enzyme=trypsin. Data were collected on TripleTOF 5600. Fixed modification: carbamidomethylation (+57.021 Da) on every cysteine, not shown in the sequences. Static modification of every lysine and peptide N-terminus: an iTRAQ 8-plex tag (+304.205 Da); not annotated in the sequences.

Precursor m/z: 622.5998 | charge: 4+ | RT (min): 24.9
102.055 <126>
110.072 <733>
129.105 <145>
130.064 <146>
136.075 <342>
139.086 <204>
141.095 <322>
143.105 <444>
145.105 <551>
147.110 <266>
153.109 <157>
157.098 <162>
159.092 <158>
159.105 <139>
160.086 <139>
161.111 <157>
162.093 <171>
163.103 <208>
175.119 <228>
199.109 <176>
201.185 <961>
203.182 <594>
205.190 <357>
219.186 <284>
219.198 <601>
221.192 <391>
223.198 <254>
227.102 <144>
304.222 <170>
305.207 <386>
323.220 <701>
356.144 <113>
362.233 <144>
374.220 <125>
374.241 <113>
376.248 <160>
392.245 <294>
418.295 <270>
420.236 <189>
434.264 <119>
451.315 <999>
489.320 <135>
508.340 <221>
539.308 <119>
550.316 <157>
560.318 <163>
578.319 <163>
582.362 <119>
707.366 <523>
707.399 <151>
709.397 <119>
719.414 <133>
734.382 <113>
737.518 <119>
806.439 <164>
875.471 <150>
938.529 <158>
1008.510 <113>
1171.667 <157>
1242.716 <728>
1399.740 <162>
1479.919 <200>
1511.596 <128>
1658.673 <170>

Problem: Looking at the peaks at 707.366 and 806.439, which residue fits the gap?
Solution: That is a gap of 99.073, so it matches valine (V) (residue mass 99.068).

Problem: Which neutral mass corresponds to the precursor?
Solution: The expression (m/z − 1.00728) × 4 evaluates to 2486.370 Da.

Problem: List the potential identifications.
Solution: SWEVSDPEEQLKK
Posterior probability: 99%

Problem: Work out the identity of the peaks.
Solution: {"y1": 451.315, "b3": 707.366, "b1": 392.245, "y7": 1479.919, "b4": 806.439, "b2": 578.319, "b2-H2O": 560.318, "imm(W)": 159.092, "b5-H2O": 875.471, "imm(E)": 102.055, "b6": 1008.510}